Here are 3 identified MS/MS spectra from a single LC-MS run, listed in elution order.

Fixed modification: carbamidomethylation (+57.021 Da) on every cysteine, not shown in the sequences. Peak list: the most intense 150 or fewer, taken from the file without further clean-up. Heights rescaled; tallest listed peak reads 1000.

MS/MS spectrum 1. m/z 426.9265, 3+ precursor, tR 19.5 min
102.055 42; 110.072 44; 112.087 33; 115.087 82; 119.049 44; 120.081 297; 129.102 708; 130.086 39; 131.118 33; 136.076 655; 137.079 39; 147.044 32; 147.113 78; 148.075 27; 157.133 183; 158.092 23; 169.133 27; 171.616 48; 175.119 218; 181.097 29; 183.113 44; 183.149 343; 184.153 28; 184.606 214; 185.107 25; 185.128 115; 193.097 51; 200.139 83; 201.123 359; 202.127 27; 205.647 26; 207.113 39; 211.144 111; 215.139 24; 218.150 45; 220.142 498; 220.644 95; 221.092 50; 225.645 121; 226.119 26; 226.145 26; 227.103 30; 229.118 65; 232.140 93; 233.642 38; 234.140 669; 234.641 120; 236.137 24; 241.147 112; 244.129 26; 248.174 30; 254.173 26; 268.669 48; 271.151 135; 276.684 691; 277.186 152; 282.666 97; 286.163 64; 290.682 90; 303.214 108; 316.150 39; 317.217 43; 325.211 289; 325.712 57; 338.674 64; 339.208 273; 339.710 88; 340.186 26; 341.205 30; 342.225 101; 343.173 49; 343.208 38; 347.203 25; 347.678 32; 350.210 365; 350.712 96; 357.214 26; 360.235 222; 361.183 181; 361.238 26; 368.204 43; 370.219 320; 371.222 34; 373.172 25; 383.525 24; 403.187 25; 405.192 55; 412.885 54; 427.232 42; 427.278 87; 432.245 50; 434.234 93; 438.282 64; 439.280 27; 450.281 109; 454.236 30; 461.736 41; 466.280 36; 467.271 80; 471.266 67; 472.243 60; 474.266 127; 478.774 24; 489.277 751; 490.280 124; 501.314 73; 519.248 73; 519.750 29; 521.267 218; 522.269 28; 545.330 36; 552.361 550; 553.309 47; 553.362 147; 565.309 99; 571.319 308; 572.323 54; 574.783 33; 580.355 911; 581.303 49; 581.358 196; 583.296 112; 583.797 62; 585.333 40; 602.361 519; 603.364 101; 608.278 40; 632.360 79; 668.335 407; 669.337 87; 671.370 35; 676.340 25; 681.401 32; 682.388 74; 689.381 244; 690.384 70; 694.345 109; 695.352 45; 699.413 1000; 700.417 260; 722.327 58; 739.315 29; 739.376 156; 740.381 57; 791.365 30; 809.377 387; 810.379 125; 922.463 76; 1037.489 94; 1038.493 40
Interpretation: GGRVPLPIEGRK, 99%
Peaks accounted for: 102.055 = imm(E) | 112.087 = imm(R-17) | 129.102 = y1-18 | 130.086 = y1-17 | 147.113 = y1 | 234.140 = b5^2 | 234.641 = b5^2 isotope | 236.137 = y4-18^2 | 271.151 = b3 | 290.682 = b6^2 | 303.214 = y2 | 339.208 = b7^2 | 339.710 = b7^2 isotope | 340.186 = internal-PIE | 341.205 = y6-18^2 | 342.225 = y3-18 | 343.173 = internal-EGR | 343.208 = y3-17 | 350.210 = y6^2 | 350.712 = y6^2 isotope | 360.235 = y3 | 361.238 = y3 isotope | 370.219 = b4 | 371.222 = b4 isotope | 439.280 = a5 | 467.271 = b5 | 471.266 = y4-18 | 489.277 = y4 | 490.280 = y4 isotope | 552.361 = a6 | 553.309 = internal-PIEGR | 553.362 = a6 isotope | 580.355 = b6 | 581.358 = b6 isotope | 585.333 = y5-17 | 602.361 = y5 | 603.364 = y5 isotope | 681.401 = y6-18 | 682.388 = y6-17 | 699.413 = y6 | 700.417 = y6 isotope
Apparently also in the isolation window: LKDIDEDFKR (3+, m/z 426.90): 175.119 = y1 | 357.214 = b3 | 450.281 = y3 | 565.309 = y4 | 809.377 = y6 | 922.463 = y7 | 1037.489 = y8

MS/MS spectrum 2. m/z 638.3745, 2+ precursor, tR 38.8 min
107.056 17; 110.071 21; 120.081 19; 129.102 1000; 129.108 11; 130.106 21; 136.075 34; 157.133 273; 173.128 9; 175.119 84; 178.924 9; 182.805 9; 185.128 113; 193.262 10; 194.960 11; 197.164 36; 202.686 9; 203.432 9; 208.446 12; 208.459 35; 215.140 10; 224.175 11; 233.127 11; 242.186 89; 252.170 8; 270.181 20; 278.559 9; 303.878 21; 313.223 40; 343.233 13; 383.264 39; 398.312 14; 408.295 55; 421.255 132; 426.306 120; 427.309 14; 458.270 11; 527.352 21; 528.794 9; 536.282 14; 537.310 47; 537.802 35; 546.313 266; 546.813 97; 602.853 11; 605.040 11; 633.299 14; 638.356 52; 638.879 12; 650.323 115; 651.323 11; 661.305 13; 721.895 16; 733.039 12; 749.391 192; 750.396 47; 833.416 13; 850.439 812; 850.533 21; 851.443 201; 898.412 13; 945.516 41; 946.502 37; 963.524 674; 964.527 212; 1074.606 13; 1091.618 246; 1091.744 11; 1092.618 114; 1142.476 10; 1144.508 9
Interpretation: AIKLTVNDFVR, 99%
Peaks accounted for: 120.081 = imm(F) | 157.133 = a2 | 175.119 = y1 | 185.128 = b2 | 215.140 = internal-LT | 242.186 = internal-IK | 313.223 = b3 | 343.233 = internal-KLT | 398.312 = a4 | 408.295 = b4-18 | 421.255 = y3 | 426.306 = b4 | 427.309 = b4 isotope | 527.352 = b5 | 536.282 = y4 | 537.310 = y9-18^2 | 537.802 = y9-17^2 | 546.313 = y9^2 | 546.813 = y9^2 isotope | 602.853 = y10^2 | 633.299 = y5-17 | 650.323 = y5 | 651.323 = y5 isotope | 749.391 = y6 | 750.396 = y6 isotope | 833.416 = y7-17 | 850.439 = y7 | 851.443 = y7 isotope | 945.516 = y8-18 | 946.502 = y8-17 | 963.524 = y8 | 964.527 = y8 isotope | 1091.618 = y9 | 1092.618 = y9 isotope

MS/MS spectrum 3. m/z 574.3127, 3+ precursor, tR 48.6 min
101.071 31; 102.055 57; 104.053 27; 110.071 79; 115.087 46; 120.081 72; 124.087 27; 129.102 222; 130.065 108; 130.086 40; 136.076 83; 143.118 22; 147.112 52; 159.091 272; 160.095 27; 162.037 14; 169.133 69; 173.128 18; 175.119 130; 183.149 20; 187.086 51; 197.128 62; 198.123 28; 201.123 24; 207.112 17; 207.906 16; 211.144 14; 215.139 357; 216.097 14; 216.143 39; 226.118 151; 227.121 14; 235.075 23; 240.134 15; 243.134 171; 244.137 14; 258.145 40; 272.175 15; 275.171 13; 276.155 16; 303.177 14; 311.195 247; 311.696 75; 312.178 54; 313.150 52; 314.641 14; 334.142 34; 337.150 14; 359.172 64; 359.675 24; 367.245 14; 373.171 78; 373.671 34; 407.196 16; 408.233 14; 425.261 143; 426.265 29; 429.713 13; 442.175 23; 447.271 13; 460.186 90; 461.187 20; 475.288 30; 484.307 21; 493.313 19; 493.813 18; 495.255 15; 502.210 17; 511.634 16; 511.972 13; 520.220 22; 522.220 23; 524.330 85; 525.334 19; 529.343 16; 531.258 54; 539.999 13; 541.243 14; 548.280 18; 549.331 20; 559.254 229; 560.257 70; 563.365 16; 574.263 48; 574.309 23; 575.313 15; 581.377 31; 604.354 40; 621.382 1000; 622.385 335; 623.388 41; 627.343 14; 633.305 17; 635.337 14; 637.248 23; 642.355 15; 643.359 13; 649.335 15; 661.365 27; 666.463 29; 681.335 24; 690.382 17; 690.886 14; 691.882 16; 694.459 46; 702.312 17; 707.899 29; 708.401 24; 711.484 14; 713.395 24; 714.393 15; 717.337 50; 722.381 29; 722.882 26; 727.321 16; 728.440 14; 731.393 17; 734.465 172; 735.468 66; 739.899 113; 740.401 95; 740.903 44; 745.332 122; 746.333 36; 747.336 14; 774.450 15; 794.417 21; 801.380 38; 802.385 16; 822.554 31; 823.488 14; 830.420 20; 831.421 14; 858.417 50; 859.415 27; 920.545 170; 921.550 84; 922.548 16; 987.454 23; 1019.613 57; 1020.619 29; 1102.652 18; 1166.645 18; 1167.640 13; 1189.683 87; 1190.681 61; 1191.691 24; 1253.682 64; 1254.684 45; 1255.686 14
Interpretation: LEPQSM[Oxidation]VWLPVLHR, 99%
Peaks accounted for: 101.071 = imm(Q) | 102.055 = imm(E) | 104.053 = imm(M) | 110.071 = imm(H) | 159.091 = imm(W) | 160.095 = imm(W) isotope | 169.133 = internal-PV-28 | 175.119 = y1 | 183.149 = internal-LP-28 | 197.128 = internal-PV | 198.123 = internal-PQ-28 | 211.144 = internal-LP | 215.139 = a2 | 216.097 = internal-QS | 216.143 = a2 isotope | 226.118 = internal-PQ | 227.121 = internal-PQ isotope | 235.075 = internal-SM[Oxidation] | 243.134 = b2 | 244.137 = b2 isotope | 311.195 = y5^2 | 311.696 = y5^2 isotope | 312.178 = y2 | 313.150 = internal-PQS | 334.142 = internal-SM[Oxidation]V | 408.233 = y3-17 | 425.261 = y3 | 426.265 = y3 isotope | 447.271 = internal-PVLH | 460.186 = internal-PQSM[Oxidation] | 461.187 = internal-PQSM[Oxidation] isotope | 520.220 = internal-SM[Oxidation]VW | 524.330 = y4 | 525.334 = y4 isotope | 559.254 = internal-PQSM[Oxidation]V | 560.257 = internal-PQSM[Oxidation]V isotope | 574.309 = precursor^3 | 604.354 = y5-17 | 621.382 = y5 | 622.385 = y5 isotope | 623.388 = y5 2nd isotope | 627.343 = y10^2 | 702.312 = b6 | 707.899 = y12-64^2 | 708.401 = y12-64^2 isotope | 731.393 = y12-17^2 | 734.465 = y6 | 735.468 = y6 isotope | 739.899 = y12^2 | 740.401 = y12^2 isotope | 740.903 = y12^2 2nd isotope | 745.332 = internal-PQSM[Oxidation]VW | 746.333 = internal-PQSM[Oxidation]VW isotope | 747.336 = internal-PQSM[Oxidation]VW 2nd isotope | 801.380 = b7 | 802.385 = b7 isotope | 920.545 = y7 | 921.550 = y7 isotope | 922.548 = y7 2nd isotope | 987.454 = b8 | 1019.613 = y8 | 1020.619 = y8 isotope | 1102.652 = y9-64 | 1166.645 = y9 | 1167.640 = y9 isotope | 1189.683 = y10-64 | 1190.681 = y10-64 isotope | 1191.691 = y10-64 2nd isotope | 1253.682 = y10 | 1254.684 = y10 isotope | 1255.686 = y10 2nd isotope

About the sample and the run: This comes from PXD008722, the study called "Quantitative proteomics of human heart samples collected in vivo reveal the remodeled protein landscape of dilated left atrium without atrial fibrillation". The sample analysed here came from Homo sapiens. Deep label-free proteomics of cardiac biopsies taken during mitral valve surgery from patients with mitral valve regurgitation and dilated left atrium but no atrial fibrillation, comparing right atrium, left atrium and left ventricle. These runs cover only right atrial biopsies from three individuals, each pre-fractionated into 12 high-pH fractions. Conditions of this sample: material: right atrium biopsy; clinical group: mitral valve regurgitation; fraction: 5. Enzyme used for proteolysis: trypsin. Acquisition: HCD on Q Exactive.